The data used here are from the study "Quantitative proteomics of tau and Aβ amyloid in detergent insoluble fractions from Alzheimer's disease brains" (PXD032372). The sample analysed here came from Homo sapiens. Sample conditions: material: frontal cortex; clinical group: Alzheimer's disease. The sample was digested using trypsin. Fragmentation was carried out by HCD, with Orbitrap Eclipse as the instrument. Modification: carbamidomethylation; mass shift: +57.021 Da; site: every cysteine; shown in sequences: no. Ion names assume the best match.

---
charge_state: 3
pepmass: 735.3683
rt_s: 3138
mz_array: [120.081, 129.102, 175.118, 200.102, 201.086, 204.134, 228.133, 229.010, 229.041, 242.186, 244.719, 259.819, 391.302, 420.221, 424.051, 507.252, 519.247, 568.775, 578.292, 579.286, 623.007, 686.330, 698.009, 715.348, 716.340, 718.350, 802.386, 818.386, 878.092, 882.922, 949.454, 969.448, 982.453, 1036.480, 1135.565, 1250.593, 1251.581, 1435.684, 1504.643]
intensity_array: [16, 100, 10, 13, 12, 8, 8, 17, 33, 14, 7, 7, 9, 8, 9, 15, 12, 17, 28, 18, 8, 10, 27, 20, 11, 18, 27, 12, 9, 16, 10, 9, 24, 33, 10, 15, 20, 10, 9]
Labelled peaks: 175.118 [y1 +R], 420.221 [y4 +SSA], 507.252 [y5 +S], 578.292 [y6 +A], 715.348 [y7 +H], 802.386 [y8 +S], 949.454 [y9 +F], 1036.480 [y10 +S], 1135.565 [y11 +V], 1250.593 [y12 +D], 242.186 [b2 +LK], 120.081 [Imm-F]
Top candidate: LKAQEAEALDVSFSHASSSAR
Certainty: 99%
PTMs: none | Molecular formula: C93H150N28O34 | Bonds covered: 11 of 20 | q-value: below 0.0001 | Source protein: Protein piccolo (PCLO, Q9Y6V0) | Residues: 4316-4336 | Organism: Homo sapiens | Precursor neutral mass: 2203.083 Da